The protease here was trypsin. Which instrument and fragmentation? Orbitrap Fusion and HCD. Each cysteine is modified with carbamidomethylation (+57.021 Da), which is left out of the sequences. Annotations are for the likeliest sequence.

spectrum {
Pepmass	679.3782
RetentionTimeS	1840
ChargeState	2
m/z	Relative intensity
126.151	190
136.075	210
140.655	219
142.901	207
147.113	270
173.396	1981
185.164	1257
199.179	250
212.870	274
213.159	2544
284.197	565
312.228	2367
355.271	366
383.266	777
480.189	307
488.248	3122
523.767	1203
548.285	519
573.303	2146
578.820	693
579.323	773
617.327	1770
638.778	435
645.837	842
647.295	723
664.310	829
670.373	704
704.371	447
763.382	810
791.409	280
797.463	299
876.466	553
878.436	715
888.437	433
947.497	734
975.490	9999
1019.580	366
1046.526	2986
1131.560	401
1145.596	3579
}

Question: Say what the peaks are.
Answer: 548.285 is y4 | 704.371 is y6 +GV | 791.409 is y7 +S | 878.436 is y8 +S | 975.490 is y9 +P | 488.248 is y9++ | 1046.526 is y10 +A | 523.767 is y10++ | 1145.596 is y11 +V | 573.303 is y11++ | 213.159 is b2 +LV | 312.228 is b3 +V | 383.266 is b4 +A | 185.164 is a2 | 355.271 is a4 | 670.373 is precursor-H2O++

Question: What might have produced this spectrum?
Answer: LVVAPSSGVFRPE 0.99

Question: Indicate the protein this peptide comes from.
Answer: [acyl-carrier-protein] S-malonyltransferase (baeC, A0A0D8FSJ5), residues 327 to 339.

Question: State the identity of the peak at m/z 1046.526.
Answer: That's y10 at m/z 1046.526, in other words the last 10 residues (APSSGVFRPE), charge 1+.